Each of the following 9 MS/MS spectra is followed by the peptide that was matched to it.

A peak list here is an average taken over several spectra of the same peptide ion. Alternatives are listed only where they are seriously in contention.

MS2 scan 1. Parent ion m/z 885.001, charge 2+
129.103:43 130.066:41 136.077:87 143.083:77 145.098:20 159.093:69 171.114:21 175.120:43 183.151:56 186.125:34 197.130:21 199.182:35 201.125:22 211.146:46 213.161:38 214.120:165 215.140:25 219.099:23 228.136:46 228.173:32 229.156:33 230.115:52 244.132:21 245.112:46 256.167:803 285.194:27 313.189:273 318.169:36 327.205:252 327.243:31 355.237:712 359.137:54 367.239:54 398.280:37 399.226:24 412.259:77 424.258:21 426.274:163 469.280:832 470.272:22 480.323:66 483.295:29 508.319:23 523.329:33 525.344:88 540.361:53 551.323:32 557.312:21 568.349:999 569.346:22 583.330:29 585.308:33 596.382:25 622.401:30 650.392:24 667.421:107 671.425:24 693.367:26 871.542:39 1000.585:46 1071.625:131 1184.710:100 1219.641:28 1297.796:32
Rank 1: WGDLLIAESIAAQILR
Confidence: highly likely, 90%
Order not fixed by the main ion series: W1-D3, S9-I10, A11-L15
Identified fragments:
129.103 43 unassigned
130.066 41 unassigned
136.077 87 unassigned
143.083 77 unassigned
145.098 20 unassigned
159.093 69 immonium W
171.114 21 unassigned
175.120 43 y1
183.151 56 unassigned
186.125 34 unassigned
197.130 21 unassigned
199.182 35 unassigned
201.125 22 unassigned
211.146 46 unassigned
213.161 38 unassigned
214.120 165 unassigned
215.140 25 unassigned
219.099 23 unassigned
228.136 46 unassigned
228.173 32 unassigned
229.156 33 unassigned
230.115 52 unassigned
244.132 21 unassigned
245.112 46 unassigned
256.167 803 unassigned
285.194 27 unassigned
313.189 273 unassigned
318.169 36 unassigned
327.205 252 unassigned
327.243 31 unassigned
355.237 712 unassigned
359.137 54 b3
367.239 54 unassigned
398.280 37 unassigned
399.226 24 unassigned
412.259 77 unassigned
424.258 21 unassigned
426.274 163 unassigned
469.280 832 unassigned
470.272 22 unassigned
480.323 66 unassigned
483.295 29 unassigned
508.319 23 unassigned
523.329 33 unassigned
525.344 88 unassigned
540.361 53 unassigned
551.323 32 unassigned
557.312 21 a5
568.349 999 unassigned
569.346 22 unassigned
583.330 29 unassigned
585.308 33 b5
596.382 25 unassigned
622.401 30 unassigned
650.392 24 unassigned
667.421 107 unassigned
671.425 24 y6
693.367 26 unassigned
871.542 39 y8
1000.585 46 y9
1071.625 131 y10
1184.710 100 y11
1219.641 28 unassigned
1297.796 32 y12

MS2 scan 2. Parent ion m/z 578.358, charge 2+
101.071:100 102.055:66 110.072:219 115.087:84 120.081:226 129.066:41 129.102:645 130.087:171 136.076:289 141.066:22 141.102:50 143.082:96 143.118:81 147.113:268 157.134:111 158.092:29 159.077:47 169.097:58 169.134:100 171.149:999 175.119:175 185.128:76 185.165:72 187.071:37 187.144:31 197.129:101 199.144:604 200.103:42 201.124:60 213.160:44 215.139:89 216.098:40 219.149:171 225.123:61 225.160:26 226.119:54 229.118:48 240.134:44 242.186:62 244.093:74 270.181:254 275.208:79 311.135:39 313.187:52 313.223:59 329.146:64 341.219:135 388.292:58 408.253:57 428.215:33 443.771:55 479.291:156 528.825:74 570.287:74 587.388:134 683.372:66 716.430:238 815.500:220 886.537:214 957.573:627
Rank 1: VVAAVEAQLKK
Confidence: almost certain, 99%
Order not fixed by the main ion series: A7-Q8
Identified fragments:
101.071 100 immonium Q
102.055 66 immonium E
110.072 219 unassigned
115.087 84 internal-AA-CO
120.081 226 unassigned
129.066 41 unassigned
129.102 645 y1-H2O
130.087 171 y1-NH3
136.076 289 unassigned
141.066 22 unassigned
141.102 50 unassigned
143.082 96 internal-AA
143.118 81 unassigned
147.113 268 y1
157.134 111 unassigned
158.092 29 unassigned
159.077 47 unassigned
169.097 58 unassigned
169.134 100 unassigned
171.149 999 a2
175.119 175 unassigned
185.128 76 unassigned
185.165 72 unassigned
187.071 37 unassigned
187.144 31 unassigned
197.129 101 unassigned
199.144 604 b2
200.103 42 internal-AQ
201.124 60 internal-VE-CO
213.160 44 unassigned
215.139 89 unassigned
216.098 40 unassigned
219.149 171 unassigned
225.123 61 unassigned
225.160 26 unassigned
226.119 54 unassigned
229.118 48 internal-VE
240.134 44 unassigned
242.186 62 a3
244.093 74 unassigned
270.181 254 b3
275.208 79 y2
311.135 39 internal-EAQ-H2O
313.187 52 internal-AQL
313.223 59 a4
329.146 64 internal-EAQ
341.219 135 b4
388.292 58 y3
408.253 57 y7²⁺
428.215 33 internal-VEAQ
443.771 55 y8²⁺
479.291 156 y9²⁺
528.825 74 y10²⁺
570.287 74 unassigned
587.388 134 y5
683.372 66 unassigned
716.430 238 y6
815.500 220 y7
886.537 214 y8
957.573 627 y9

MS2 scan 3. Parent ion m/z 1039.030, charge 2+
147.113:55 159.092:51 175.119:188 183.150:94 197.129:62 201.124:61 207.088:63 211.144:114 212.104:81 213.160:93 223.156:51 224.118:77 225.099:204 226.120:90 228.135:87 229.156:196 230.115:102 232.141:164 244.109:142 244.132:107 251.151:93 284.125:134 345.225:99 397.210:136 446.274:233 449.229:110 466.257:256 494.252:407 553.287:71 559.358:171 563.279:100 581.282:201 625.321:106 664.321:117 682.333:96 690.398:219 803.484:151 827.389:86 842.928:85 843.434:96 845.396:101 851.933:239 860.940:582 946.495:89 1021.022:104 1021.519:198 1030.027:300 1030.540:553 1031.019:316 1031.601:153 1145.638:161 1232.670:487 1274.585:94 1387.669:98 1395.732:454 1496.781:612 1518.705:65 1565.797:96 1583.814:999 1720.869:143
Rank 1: WGIHSTYSDNLLMLTLGR
Confidence: almost certain, 98%
Order not fixed by the main ion series: W1-G2, D9-L11
Identified fragments:
147.113 55 unassigned
159.092 51 immonium W
175.119 188 y1
183.150 94 unassigned
197.129 62 unassigned
201.124 61 unassigned
207.088 63 internal-HS-H2O
211.144 114 unassigned
212.104 81 unassigned
213.160 93 unassigned
223.156 51 internal-IH-CO
224.118 77 unassigned
225.099 204 internal-HS
226.120 90 unassigned
228.135 87 internal-NL
229.156 196 unassigned
230.115 102 unassigned
232.141 164 y2
244.109 142 b2
244.132 107 unassigned
251.151 93 internal-IH
284.125 134 unassigned
345.225 99 y3
397.210 136 unassigned
446.274 233 y4
449.229 110 unassigned
466.257 256 a4
494.252 407 b4
553.287 71 a5
559.358 171 y5
563.279 100 b5-H2O
581.282 201 b5
625.321 106 unassigned
664.321 117 b6-H2O
682.333 96 b6
690.398 219 y6
803.484 151 y7
827.389 86 b7-H2O
842.928 85 unassigned
843.434 96 unassigned
845.396 101 b7
851.933 239 y15-H2O²⁺
860.940 582 y15²⁺
946.495 89 unassigned
1021.022 104 unassigned
1021.519 198 unassigned
1030.027 300 p-H2O²⁺
1030.540 553 p-H2O²⁺ isotope
1031.019 316 unassigned
1031.601 153 unassigned
1145.638 161 y10
1232.670 487 y11
1274.585 94 b11
1387.669 98 b12
1395.732 454 y12
1496.781 612 y13
1518.705 65 b13
1565.797 96 y14-H2O
1583.814 999 y14
1720.869 143 y15

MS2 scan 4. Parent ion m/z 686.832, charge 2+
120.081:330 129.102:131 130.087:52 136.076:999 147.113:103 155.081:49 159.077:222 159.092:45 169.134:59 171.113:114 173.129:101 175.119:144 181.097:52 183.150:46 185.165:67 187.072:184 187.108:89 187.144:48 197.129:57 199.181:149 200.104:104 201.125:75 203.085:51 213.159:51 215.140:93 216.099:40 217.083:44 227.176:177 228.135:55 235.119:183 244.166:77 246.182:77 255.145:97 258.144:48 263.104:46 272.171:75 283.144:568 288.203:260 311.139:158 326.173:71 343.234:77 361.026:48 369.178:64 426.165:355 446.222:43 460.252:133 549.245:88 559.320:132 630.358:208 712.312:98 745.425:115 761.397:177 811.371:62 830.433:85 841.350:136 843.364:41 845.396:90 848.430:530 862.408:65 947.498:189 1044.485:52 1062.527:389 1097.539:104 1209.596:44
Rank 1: YFDVSMAVSTPR
Confidence: almost certain, 99%
Order not fixed by the main ion series: S9-T10
Identified fragments:
120.081 330 immonium F
129.102 131 unassigned
130.087 52 unassigned
136.076 999 immonium Y
147.113 103 unassigned
155.081 49 unassigned
159.077 222 unassigned
159.092 45 unassigned
169.134 59 unassigned
171.113 114 internal-AV
173.129 101 unassigned
175.119 144 y1
181.097 52 unassigned
183.150 46 unassigned
185.165 67 unassigned
187.072 184 unassigned
187.108 89 internal-VS
187.144 48 unassigned
197.129 57 unassigned
199.181 149 unassigned
200.104 104 unassigned
201.125 75 unassigned
203.085 51 internal-MA
213.159 51 unassigned
215.140 93 unassigned
216.099 40 unassigned
217.083 44 unassigned
227.176 177 unassigned
228.135 55 unassigned
235.119 183 unassigned
244.166 77 unassigned
246.182 77 unassigned
255.145 97 y2-NH3
258.144 48 internal-AVS
263.104 46 internal-FD
272.171 75 y2
283.144 568 a2
288.203 260 unassigned
311.139 158 b2
326.173 71 unassigned
343.234 77 unassigned
361.026 48 unassigned
369.178 64 unassigned
426.165 355 b3
446.222 43 unassigned
460.252 133 y4
549.245 88 unassigned
559.320 132 y5
630.358 208 y6
712.312 98 unassigned
745.425 115 unassigned
761.397 177 y7
811.371 62 unassigned
830.433 85 unassigned
841.350 136 unassigned
843.364 41 unassigned
845.396 90 unassigned
848.430 530 y8
862.408 65 unassigned
947.498 189 y9
1044.485 52 unassigned
1062.527 389 y10
1097.539 104 unassigned
1209.596 44 y11

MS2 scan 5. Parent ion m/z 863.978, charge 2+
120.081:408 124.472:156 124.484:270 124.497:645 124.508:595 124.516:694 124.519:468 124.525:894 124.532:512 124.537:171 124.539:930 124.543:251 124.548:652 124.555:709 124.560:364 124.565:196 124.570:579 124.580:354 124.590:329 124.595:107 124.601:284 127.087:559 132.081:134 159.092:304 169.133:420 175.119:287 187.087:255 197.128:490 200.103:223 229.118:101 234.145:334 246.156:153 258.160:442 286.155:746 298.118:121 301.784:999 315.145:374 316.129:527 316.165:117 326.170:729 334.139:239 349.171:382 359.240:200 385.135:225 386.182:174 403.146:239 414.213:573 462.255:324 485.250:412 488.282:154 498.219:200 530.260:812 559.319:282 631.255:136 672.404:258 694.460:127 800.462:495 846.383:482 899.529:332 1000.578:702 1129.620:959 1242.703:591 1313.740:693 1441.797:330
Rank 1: VWQALETVQLAELAR
Confidence: almost certain, 99%
Order not fixed by the main ion series: V1-W2
Identified fragments:
120.081 408 unassigned
124.472 156 unassigned
124.484 270 unassigned
124.497 645 unassigned
124.508 595 unassigned
124.516 694 unassigned
124.519 468 unassigned
124.525 894 unassigned
124.532 512 unassigned
124.537 171 unassigned
124.539 930 unassigned
124.543 251 unassigned
124.548 652 unassigned
124.555 709 unassigned
124.560 364 unassigned
124.565 196 unassigned
124.570 579 unassigned
124.580 354 unassigned
124.590 329 unassigned
124.595 107 unassigned
124.601 284 unassigned
127.087 559 unassigned
132.081 134 unassigned
159.092 304 immonium W
169.133 420 unassigned
175.119 287 y1
187.087 255 unassigned
197.128 490 unassigned
200.103 223 unassigned
229.118 101 unassigned
234.145 334 unassigned
246.156 153 y2
258.160 442 a2
286.155 746 b2
298.118 121 unassigned
301.784 999 unassigned
315.145 374 unassigned
316.129 527 unassigned
316.165 117 unassigned
326.170 729 unassigned
334.139 239 unassigned
349.171 382 unassigned
359.240 200 y3
385.135 225 unassigned
386.182 174 internal-WQA
403.146 239 unassigned
414.213 573 b3
462.255 324 unassigned
485.250 412 b4
488.282 154 y4
498.219 200 unassigned
530.260 812 unassigned
559.319 282 y5
631.255 136 unassigned
672.404 258 y6
694.460 127 unassigned
800.462 495 y7
846.383 482 unassigned
899.529 332 y8
1000.578 702 y9
1129.620 959 y10
1242.703 591 y11
1313.740 693 y12
1441.797 330 y13

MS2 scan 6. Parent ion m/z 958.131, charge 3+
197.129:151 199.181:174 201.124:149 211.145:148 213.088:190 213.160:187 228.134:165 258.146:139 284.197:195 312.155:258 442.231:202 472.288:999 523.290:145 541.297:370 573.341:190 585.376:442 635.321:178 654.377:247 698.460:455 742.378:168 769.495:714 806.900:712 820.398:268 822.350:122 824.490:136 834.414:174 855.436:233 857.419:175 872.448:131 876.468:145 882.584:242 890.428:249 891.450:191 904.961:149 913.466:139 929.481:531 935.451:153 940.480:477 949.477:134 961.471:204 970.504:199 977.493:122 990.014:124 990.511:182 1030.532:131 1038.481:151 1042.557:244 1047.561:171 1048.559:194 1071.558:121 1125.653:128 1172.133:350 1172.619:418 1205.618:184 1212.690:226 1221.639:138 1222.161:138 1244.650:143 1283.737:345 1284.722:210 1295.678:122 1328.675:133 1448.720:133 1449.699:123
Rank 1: YSVGMLC(+57.02)QVLAAMGGEYLGNNAGLQQK
Confidence: highly likely, 90%
Order not fixed by the main ion series: Y1-V9, L10-M13, G14-E16, N20-A22, G23-K27
Identified fragments:
197.129 151 unassigned
199.181 174 unassigned
201.124 149 unassigned
211.145 148 unassigned
213.088 190 unassigned
213.160 187 unassigned
228.134 165 unassigned
258.146 139 y2-NH3
284.197 195 unassigned
312.155 258 unassigned
442.231 202 unassigned
472.288 999 unassigned
523.290 145 unassigned
541.297 370 unassigned
573.341 190 y5
585.376 442 unassigned
635.321 178 unassigned
654.377 247 unassigned
698.460 455 unassigned
742.378 168 unassigned
769.495 714 unassigned
806.900 712 unassigned
820.398 268 unassigned
822.350 122 unassigned
824.490 136 unassigned
834.414 174 unassigned
855.436 233 y8-NH3
857.419 175 unassigned
872.448 131 y8
876.468 145 unassigned
882.584 242 unassigned
890.428 249 unassigned
891.450 191 unassigned
904.961 149 unassigned
913.466 139 unassigned
929.481 531 y9
935.451 153 unassigned
940.480 477 unassigned
949.477 134 unassigned
961.471 204 unassigned
970.504 199 unassigned
977.493 122 unassigned
990.014 124 unassigned
990.511 182 unassigned
1030.532 131 unassigned
1038.481 151 b9
1042.557 244 y10
1047.561 171 unassigned
1048.559 194 unassigned
1071.558 121 unassigned
1125.653 128 unassigned
1172.133 350 unassigned
1172.619 418 unassigned
1205.618 184 y11
1212.690 226 unassigned
1221.639 138 unassigned
1222.161 138 unassigned
1244.650 143 unassigned
1283.737 345 unassigned
1284.722 210 unassigned
1295.678 122 unassigned
1328.675 133 unassigned
1448.720 133 y14
1449.699 123 y14 isotope

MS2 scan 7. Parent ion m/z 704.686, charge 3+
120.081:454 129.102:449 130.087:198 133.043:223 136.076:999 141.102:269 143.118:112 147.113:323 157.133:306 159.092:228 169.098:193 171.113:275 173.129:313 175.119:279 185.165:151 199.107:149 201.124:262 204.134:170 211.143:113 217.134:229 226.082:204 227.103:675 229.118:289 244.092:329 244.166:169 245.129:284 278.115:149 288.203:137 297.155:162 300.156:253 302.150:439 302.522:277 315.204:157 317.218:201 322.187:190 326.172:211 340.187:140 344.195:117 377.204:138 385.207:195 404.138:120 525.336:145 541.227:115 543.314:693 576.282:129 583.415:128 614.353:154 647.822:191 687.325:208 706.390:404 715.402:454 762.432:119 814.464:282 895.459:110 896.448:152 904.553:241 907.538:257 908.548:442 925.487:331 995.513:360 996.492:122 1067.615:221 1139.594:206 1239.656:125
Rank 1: YNNALAQSC(+57.02)YLVTAPELGK
Confidence: almost certain, 99%
Order not fixed by the main ion series: Y1-N2, N3-L5, A6-L11, P15-E16
Identified fragments:
120.081 454 unassigned
129.102 449 y1-H2O
130.087 198 y1-NH3
133.043 223 immonium C(cam)
136.076 999 immonium Y
141.102 269 unassigned
143.118 112 unassigned
147.113 323 y1
157.133 306 unassigned
159.092 228 unassigned
169.098 193 unassigned
171.113 275 unassigned
173.129 313 unassigned
175.119 279 unassigned
185.165 151 unassigned
199.107 149 unassigned
201.124 262 unassigned
204.134 170 y2
211.143 113 unassigned
217.134 229 unassigned
226.082 204 unassigned
227.103 675 unassigned
229.118 289 unassigned
244.092 329 unassigned
244.166 169 unassigned
245.129 284 unassigned
278.115 149 b2
288.203 137 unassigned
297.155 162 unassigned
300.156 253 internal-ELG
302.150 439 unassigned
302.522 277 unassigned
315.204 157 unassigned
317.218 201 y3
322.187 190 unassigned
326.172 211 unassigned
340.187 140 internal-PEL
344.195 117 unassigned
377.204 138 unassigned
385.207 195 unassigned
404.138 120 unassigned
525.336 145 unassigned
541.227 115 unassigned
543.314 693 y5
576.282 129 b5
583.415 128 unassigned
614.353 154 y6
647.822 191 unassigned
687.325 208 unassigned
706.390 404 unassigned
715.402 454 y7
762.432 119 unassigned
814.464 282 y8
895.459 110 unassigned
896.448 152 unassigned
904.553 241 unassigned
907.538 257 unassigned
908.548 442 unassigned
925.487 331 unassigned
995.513 360 unassigned
996.492 122 unassigned
1067.615 221 unassigned
1139.594 206 unassigned
1239.656 125 unassigned

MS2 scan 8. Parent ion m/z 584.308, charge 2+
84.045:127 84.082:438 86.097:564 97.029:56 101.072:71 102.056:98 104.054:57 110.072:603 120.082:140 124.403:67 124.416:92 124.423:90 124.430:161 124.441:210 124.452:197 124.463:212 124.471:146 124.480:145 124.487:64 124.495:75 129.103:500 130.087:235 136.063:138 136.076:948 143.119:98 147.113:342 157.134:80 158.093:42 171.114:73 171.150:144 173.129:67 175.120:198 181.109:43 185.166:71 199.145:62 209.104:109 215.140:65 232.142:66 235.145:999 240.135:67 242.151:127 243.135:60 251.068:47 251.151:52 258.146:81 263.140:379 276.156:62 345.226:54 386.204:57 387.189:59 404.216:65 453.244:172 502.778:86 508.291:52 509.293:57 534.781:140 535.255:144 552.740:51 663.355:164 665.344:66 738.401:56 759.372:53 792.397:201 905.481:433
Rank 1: YVLEKMQEK
Confidence: almost certain, 99%
Order not fixed by the main ion series: none
Identified fragments:
84.045 127 immonium E-H2O
84.082 438 immonium K-NH3
86.097 564 immonium L/I
97.029 56 unassigned
101.072 71 immonium Q
102.056 98 immonium E
104.054 57 immonium M
110.072 603 unassigned
120.082 140 unassigned
124.403 67 unassigned
124.416 92 unassigned
124.423 90 unassigned
124.430 161 unassigned
124.441 210 unassigned
124.452 197 unassigned
124.463 212 unassigned
124.471 146 unassigned
124.480 145 unassigned
124.487 64 unassigned
124.495 75 unassigned
129.103 500 y1-H2O
130.087 235 y1-NH3
136.063 138 unassigned
136.076 948 immonium Y
143.119 98 unassigned
147.113 342 y1
157.134 80 unassigned
158.093 42 unassigned
171.114 73 unassigned
171.150 144 unassigned
173.129 67 unassigned
175.120 198 unassigned
181.109 43 unassigned
185.166 71 unassigned
199.145 62 unassigned
209.104 109 unassigned
215.140 65 internal-LE-CO
232.142 66 unassigned
235.145 999 a2
240.135 67 unassigned
242.151 127 unassigned
243.135 60 internal-LE
251.068 47 unassigned
251.151 52 unassigned
258.146 81 y2-H2O
263.140 379 b2
276.156 62 y2
345.226 54 unassigned
386.204 57 y3-H2O
387.189 59 y3-NH3
404.216 65 y3
453.244 172 y7²⁺
502.778 86 y8²⁺
508.291 52 unassigned
509.293 57 unassigned
534.781 140 unassigned
535.255 144 y4
552.740 51 unassigned
663.355 164 y5
665.344 66 unassigned
738.401 56 unassigned
759.372 53 unassigned
792.397 201 y6
905.481 433 y7

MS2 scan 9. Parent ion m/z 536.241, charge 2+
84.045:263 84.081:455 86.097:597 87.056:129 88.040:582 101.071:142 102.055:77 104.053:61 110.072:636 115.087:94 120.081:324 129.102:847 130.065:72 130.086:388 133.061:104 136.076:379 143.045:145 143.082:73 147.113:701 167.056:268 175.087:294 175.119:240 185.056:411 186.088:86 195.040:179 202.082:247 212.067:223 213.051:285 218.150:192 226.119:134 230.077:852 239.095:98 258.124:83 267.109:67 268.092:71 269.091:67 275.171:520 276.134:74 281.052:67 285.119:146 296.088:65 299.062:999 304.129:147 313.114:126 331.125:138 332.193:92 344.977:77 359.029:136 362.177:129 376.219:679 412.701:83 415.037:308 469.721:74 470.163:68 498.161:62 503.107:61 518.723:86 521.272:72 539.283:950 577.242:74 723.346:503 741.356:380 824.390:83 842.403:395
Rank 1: DNTW(+15.99)YTGAK
Confidence: almost certain, 99%
Order not fixed by the main ion series: D1-N2
Identified fragments:
84.045 263 unassigned
84.081 455 immonium K-NH3
86.097 597 unassigned
87.056 129 immonium N
88.040 582 a1
101.071 142 unassigned
102.055 77 unassigned
104.053 61 unassigned
110.072 636 unassigned
115.087 94 unassigned
120.081 324 unassigned
129.102 847 y1-H2O
130.065 72 unassigned
130.086 388 y1-NH3
133.061 104 unassigned
136.076 379 immonium Y
143.045 145 unassigned
143.082 73 unassigned
147.113 701 y1
167.056 268 unassigned
175.087 294 unassigned
175.119 240 unassigned
185.056 411 unassigned
186.088 86 unassigned
195.040 179 unassigned
202.082 247 a2
212.067 223 b2-H2O
213.051 285 b2-NH3
218.150 192 y2
226.119 134 unassigned
230.077 852 b2
239.095 98 unassigned
258.124 83 unassigned
267.109 67 unassigned
268.092 71 unassigned
269.091 67 unassigned
275.171 520 y3
276.134 74 internal-TW(+15.99)-CO
281.052 67 unassigned
285.119 146 unassigned
296.088 65 unassigned
299.062 999 unassigned
304.129 147 internal-TW(+15.99)
313.114 126 b3-H2O
331.125 138 b3
332.193 92 unassigned
344.977 77 unassigned
359.029 136 unassigned
362.177 129 y6-H2O²⁺
376.219 679 y4
412.701 83 y7-H2O²⁺
415.037 308 unassigned
469.721 74 y8-H2O²⁺
470.163 68 unassigned
498.161 62 unassigned
503.107 61 unassigned
518.723 86 unassigned
521.272 72 y5-H2O
539.283 950 y5
577.242 74 unassigned
723.346 503 y6-H2O
741.356 380 y6
824.390 83 y7-H2O
842.403 395 y7

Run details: The sample was taken from Escherichia coli. The fragments were produced by HCD.